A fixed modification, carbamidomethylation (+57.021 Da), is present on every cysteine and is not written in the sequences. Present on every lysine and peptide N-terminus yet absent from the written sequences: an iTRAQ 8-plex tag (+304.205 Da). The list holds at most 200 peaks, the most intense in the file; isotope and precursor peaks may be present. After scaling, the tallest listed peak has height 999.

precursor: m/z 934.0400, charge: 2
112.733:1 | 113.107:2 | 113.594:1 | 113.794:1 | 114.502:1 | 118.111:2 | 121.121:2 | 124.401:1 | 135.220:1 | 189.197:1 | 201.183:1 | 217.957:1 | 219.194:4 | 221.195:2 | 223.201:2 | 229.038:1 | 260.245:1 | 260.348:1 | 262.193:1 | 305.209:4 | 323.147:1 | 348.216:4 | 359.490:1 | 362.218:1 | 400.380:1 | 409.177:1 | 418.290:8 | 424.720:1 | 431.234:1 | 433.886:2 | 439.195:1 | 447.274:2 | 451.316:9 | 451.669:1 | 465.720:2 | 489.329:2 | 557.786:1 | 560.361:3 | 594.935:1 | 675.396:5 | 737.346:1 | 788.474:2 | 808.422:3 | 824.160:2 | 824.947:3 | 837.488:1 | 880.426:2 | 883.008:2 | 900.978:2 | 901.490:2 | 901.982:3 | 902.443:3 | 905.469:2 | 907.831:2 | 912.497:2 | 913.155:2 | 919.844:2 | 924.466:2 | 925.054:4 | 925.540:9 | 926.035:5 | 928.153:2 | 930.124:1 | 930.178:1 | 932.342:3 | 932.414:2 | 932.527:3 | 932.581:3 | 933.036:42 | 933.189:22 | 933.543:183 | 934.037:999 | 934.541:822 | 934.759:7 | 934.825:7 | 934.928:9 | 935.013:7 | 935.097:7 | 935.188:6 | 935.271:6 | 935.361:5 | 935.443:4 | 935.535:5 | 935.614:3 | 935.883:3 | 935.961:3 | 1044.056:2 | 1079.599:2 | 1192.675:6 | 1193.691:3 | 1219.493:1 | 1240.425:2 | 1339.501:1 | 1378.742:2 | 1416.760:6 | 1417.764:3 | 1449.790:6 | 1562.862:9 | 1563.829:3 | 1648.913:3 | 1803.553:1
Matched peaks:
prec(2+) 934.037
prec(2+) 13C 934.541
prec-NH3(2+) 925.540
y(1) 451.316
b(1) 418.290
y(11) 1449.790
b(11) 1416.760
y(8) 1192.675
b(4) 675.396
prec-NH3(2+) 13C 926.035
tag ion 305.209
prec-H2O(2+) 925.054
b(3) 560.361
b(11) 13C 1417.764
b(2) 489.329
reporter ion 113.107
y(7) 1079.599
reporter ion 118.111
y(10) 1378.742
b(5) 788.474
reporter ion 121.121
Likeliest peptide: LAADLGNTEQVK 0.98
PTMs: only the fixed ones | Elemental formula: C67[13C]14H139N21[15N]2O26 | Monoisotopic mass: 1866.0672 Da | Intensity explained: 81% | Backbone bonds with an ion: 6 of 11 | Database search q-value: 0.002 | Source protein: Uncharacterized protein (PHATRDRAFT_20677, B7G0Q2) | Protein positions: 43-54 | Taxon: Phaeodactylum tricornutum

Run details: Taxonomy: Phaeodactylum tricornutum. The enzyme used for digestion was trypsin. The spectra were recorded on LTQ Orbitrap Velos.